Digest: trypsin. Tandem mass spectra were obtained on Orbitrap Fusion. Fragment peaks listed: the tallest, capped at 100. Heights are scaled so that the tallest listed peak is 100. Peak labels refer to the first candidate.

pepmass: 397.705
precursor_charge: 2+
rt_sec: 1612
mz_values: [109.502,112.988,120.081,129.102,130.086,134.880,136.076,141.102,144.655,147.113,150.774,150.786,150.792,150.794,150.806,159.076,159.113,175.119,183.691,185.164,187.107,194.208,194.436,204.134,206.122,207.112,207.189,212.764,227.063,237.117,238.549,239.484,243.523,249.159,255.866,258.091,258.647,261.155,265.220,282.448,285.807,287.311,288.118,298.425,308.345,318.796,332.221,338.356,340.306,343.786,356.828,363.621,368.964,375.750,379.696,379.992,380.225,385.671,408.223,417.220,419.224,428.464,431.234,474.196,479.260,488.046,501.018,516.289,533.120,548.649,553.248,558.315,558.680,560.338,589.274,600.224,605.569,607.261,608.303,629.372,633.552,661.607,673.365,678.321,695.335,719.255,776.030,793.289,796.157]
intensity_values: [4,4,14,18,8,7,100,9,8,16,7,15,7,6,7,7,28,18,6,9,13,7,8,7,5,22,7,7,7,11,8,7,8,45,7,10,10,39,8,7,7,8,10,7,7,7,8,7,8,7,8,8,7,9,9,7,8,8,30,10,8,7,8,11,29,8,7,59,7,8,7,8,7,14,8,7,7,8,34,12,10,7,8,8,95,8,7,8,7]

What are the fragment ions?
147.11 y1 +K; 204.13 y2 +G; 261.16 y3 +G; 408.22 y4 +F; 479.26 y5 +A; 608.30 y6 +E; 695.34 y7 +S; 187.11 b2 +VS; 129.10 y1-H2O; 130.09 y1-NH3; 159.11 a2; 288.12 int SEA; 120.08 immonium F

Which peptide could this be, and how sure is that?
{"VSEAFGGK": "very strong"}